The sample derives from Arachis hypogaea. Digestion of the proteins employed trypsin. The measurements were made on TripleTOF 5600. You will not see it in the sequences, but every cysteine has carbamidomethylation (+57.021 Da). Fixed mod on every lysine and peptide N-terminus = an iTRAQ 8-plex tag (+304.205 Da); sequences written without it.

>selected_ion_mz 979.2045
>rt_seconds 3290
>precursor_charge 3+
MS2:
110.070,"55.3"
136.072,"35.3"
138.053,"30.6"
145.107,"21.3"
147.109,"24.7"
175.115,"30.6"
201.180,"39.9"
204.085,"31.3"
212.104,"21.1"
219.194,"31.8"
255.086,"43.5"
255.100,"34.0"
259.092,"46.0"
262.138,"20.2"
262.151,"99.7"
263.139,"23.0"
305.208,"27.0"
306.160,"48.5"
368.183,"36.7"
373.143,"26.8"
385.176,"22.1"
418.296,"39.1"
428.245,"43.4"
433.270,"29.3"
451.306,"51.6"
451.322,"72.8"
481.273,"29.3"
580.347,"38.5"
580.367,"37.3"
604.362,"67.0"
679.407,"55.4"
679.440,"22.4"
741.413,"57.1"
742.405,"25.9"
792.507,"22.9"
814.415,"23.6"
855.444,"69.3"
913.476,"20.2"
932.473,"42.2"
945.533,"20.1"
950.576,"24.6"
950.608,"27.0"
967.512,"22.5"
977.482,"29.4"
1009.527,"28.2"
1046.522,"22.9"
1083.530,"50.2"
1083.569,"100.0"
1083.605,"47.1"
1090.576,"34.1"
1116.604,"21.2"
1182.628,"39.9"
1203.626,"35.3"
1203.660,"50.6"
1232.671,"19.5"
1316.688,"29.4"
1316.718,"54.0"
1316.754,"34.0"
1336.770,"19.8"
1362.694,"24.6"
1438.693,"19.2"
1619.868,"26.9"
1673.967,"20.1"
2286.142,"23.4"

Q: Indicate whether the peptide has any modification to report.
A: Yes: oxidation on M4.

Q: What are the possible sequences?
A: QFSM(ox)YLLLPDATDGLSALVEK (almost certain)

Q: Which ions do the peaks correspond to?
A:
451.322 → y1
580.367 → y2
679.440 → y3
792.507 → y4
950.576 → y6
1336.770 → y10
1619.868 → y13
433.270 → b1
580.347 → b2
814.415 → b4
977.482 → b5
1090.576 → b6
1203.626 → b7
1316.718 → b8
913.476 → b5-CH4SO
385.176 → internal PDAT

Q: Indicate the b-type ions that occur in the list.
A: b1, b2, b4, b5, b6, b7 and b8.